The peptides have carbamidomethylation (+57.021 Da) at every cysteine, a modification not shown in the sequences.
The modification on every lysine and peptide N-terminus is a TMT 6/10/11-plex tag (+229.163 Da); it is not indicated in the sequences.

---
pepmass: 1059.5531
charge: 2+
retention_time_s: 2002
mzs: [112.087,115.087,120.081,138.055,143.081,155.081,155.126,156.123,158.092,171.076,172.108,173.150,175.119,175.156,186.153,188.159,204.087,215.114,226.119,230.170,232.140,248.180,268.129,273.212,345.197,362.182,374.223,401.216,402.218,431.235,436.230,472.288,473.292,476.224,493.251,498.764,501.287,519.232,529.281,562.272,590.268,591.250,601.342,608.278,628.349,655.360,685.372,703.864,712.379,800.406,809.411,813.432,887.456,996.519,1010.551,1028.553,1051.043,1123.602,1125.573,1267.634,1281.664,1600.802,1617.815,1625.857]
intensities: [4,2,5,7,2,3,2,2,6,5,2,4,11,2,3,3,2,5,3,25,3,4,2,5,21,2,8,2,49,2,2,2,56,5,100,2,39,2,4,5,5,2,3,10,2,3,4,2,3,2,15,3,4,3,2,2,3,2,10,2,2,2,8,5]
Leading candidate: DGVPGGPGETGKN[Deamidated]GGFGR - very strong
Theoretical neutral mass: 2117.0907 Da
Precursor mass error: +0.4 ppm
Explained intensity: 79%
Cleavages seen: 11 of 17
Species: Homo sapiens
Neutral mass: 2117.092 Da
Stretches of unproven order: P4-G5, P7-E9, T10-K12, G15-F16
Interpreted peaks:
ion	m/z
imm. R-NH3	112.087
imm. F	120.081
internal PG	155.081
y1-NH3+	158.092
y1+	175.119
y2-NH3+	215.114
whole tag	230.170
y2+	232.140
b1+	345.197
y3-NH3+	362.182
a2+	374.223
b2+	402.218
y4+	436.230
a3+	473.292
y5-NH3+	476.224
y5+	493.251
b3+	501.287
y6-NH3+	591.250
y6+	608.278
b5+	655.360
y12++	703.864
b6+	712.379
y15-H2O++	800.406
y15++	809.411
b13++	813.432
y17++	887.456
prec-NH3++	1051.043
y9+	1123.602
y15-NH3+	1600.802
y15+	1617.815
b13+	1625.857

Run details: Taxonomy: Homo sapiens. Sample conditions: run type: fraction series; material: corneal stroma tissue (surgical lenticule); clinical group: myopia; tmt channels: low myopia (3 pools) and high myopia (3 pools); fraction: fraction 5. Digestion protease: trypsin. MS2 spectra: HCD, acquired on Q Exactive.